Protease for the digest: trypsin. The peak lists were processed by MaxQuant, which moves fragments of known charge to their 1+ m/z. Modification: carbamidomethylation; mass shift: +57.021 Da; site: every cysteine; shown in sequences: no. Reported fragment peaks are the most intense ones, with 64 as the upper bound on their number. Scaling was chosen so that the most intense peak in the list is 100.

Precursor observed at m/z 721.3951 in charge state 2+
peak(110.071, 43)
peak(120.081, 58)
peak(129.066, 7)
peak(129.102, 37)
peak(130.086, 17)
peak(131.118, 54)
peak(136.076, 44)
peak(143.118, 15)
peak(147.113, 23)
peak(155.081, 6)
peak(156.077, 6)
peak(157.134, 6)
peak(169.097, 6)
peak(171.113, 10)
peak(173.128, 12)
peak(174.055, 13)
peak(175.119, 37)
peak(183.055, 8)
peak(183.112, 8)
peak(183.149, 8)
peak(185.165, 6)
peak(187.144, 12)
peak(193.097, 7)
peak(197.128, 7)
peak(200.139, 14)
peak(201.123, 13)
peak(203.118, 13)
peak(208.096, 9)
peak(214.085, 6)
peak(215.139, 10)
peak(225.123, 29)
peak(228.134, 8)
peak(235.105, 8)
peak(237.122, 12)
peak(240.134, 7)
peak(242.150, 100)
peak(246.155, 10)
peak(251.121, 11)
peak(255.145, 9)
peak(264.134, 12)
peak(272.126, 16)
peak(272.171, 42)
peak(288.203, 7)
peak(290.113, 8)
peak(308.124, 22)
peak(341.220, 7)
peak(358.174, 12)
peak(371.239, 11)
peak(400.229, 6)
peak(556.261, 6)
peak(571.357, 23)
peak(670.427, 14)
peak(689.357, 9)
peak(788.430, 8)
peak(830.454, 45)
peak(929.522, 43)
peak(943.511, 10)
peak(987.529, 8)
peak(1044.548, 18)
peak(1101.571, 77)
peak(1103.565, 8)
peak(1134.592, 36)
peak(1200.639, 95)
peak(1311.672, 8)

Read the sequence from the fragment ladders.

Converting the precursor at m/z 721.3951 (2+) to neutral mass gives 1440.776 Da.

y series, C-terminal residue first, counted from water plus a proton (19.018):
y1 175.119: +156.101 = R
y2 272.171: +97.052 = P
y3 371.239: +99.068 = V
y5 571.357: +200.118 = a gap consistent with L/I + S, or T + V
y6 670.427: +99.070 = V
y7 830.454: +160.027 = C(+57.02)
y8 929.522: +99.068 = V
y9 1044.548: +115.026 = D
y10 1101.571: +57.023 = G
y11 1200.639: +99.068 = V
Last y ion to whole peptide (MH+): 241.14 = a gap consistent with L/I + Q

b fragments, read from the N-terminus, starting with one proton (1.007):
b2 242.150: +241.143 = a gap consistent with L/I + Q
b3 341.220: +99.070 = V

Combined: (241.143 Da)VGDVCV(200.118 Da)VPR. These steps give only the mass of each gap.

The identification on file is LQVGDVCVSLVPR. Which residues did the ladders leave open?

241.143 = LQ (calculated 241.143)
200.118 = SL (calculated 200.116)
Whole peptide: calculated 1440.776 Da, measured 1440.776.

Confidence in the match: 0.99
Ions assigned: int. SL-CO at 173.128 | y1 at 175.119 | int. SL-H2O at 183.112 | int. VP at 197.128 | int. QV-CO at 200.139 | int. SL at 201.123 | b2-NH3 at 225.123 | int. QV at 228.134 | b2 at 242.150 | y2-NH3 at 255.145 | int. VGD at 272.126 | y2 at 272.171 | b3 at 341.220 | y3 at 371.239 | y5 at 571.357 | y6 at 670.427 | y7 at 830.454 | y8 at 929.522 | y9 at 1044.548 | y10 at 1101.571 | y11 at 1200.639 | y12-NH3 at 1311.672